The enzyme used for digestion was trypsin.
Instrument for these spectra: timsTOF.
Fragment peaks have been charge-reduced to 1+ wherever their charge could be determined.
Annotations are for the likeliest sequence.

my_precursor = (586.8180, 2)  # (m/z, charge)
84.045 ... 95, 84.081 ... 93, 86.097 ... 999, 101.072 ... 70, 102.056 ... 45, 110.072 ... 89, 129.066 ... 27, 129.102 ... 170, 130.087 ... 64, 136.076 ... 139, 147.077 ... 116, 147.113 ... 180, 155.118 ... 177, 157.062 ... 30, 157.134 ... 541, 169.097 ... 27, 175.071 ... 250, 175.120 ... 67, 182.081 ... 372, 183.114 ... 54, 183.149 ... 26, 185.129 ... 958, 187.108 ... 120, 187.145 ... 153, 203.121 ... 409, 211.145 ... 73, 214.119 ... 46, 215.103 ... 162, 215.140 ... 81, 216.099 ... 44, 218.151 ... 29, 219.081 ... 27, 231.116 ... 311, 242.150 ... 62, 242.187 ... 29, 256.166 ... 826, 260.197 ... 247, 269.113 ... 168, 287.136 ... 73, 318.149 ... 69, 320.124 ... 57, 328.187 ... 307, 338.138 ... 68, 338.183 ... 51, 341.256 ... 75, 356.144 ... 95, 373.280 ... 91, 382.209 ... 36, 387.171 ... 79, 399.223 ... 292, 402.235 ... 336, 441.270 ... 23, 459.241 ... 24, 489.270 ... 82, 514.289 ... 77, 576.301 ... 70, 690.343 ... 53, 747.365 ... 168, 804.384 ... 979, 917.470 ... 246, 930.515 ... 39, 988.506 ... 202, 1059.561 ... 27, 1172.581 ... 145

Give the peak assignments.
y1 147.113 | y2 218.151 | y4 402.235 | y5 489.270 | y6 576.301 | y7 690.343 | y8 747.365 | y9 804.384 | y10 917.470 | y10++ 459.241 | y11 988.506 | b2 185.129 | b3 256.166 | y1-H2O 129.102 | y1-NH3 130.087 | a2 157.134 | int. SS-CO 147.077 | int. SS-H2O 157.062 | int. SS 175.071 | int. ALG 242.150 | imm(K-NH3) 84.081 | imm(L/I) 86.097

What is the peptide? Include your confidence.
LAALGGNSSPSAK
Reliability: 99%

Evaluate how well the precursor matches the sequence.
The theoretical m/z is 586.8171, which gives an error of +1.5 ppm.

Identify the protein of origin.
Large ribosomal subunit protein P2 (Rplp2, P99027), residues 9 to 21 (shared; other genes: 1).

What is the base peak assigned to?
The peak at m/z 86.097 is imm(L/I): the immonium ion of leucine or isoleucine.